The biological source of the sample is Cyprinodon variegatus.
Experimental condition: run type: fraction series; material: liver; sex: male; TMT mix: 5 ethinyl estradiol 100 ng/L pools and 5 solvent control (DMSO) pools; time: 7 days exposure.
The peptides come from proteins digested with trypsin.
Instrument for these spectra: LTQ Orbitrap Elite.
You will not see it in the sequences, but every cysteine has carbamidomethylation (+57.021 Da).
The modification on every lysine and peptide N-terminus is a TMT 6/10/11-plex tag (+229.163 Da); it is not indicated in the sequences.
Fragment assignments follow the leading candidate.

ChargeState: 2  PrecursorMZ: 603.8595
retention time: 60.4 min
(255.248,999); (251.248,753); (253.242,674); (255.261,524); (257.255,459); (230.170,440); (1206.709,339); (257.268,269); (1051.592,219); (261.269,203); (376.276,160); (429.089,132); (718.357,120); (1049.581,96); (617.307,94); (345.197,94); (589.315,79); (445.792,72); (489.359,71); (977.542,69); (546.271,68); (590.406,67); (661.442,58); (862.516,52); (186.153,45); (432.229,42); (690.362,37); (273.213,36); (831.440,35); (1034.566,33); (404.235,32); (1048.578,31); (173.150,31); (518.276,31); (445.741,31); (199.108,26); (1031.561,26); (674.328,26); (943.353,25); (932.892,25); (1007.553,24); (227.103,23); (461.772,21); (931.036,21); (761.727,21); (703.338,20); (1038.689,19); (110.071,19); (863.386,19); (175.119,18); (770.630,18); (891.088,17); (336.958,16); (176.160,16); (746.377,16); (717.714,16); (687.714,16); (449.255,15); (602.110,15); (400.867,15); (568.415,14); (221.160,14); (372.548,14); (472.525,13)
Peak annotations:
ion	m/z
intact tag	230.170
b1+	345.197
y1+	376.276
a2+	404.235
b2+	432.229
y2+	489.359
a3+	518.276
b3+	546.271
a4+	589.315
y3+	590.406
b4+	617.307
y4+	661.442
a5+	690.362
b5+	718.357
b6+	831.440
y6+	862.516
p+	1206.709
Proposed sequence: DSNATLK
Estimated probability: 0.90
Could also be: none close
Mods: only the fixed ones
Molecular formula: C46[13C]8H93N11[15N]2O17
Calculated monoisotopic mass: 1205.7021 Da
Explained intensity: 26%
Bond coverage: 6 of 6
Source protein: non-specific serine/threonine protein kinase (A0A3Q2CGH2)
Location: 190-196
Precursor neutral mass: 1205.704 Da